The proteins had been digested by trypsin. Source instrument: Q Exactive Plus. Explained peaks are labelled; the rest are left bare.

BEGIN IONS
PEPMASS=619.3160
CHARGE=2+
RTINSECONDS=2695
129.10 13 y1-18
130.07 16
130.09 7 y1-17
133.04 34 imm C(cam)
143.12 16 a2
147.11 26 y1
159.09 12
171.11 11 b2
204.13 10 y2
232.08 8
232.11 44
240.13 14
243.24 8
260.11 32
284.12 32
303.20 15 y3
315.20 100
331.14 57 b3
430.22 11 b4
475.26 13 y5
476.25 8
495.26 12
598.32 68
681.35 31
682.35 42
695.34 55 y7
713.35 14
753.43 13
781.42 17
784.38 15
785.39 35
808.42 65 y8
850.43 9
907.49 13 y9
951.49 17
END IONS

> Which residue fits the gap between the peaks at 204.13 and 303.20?
The observed gap, 99.07, agrees with the residue mass of valine (V), 99.07.

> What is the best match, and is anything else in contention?
VAC(cam)VLGYGDVGK
How sure: 0.99
Not ruled out: none found

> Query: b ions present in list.
b2, b3 and b4.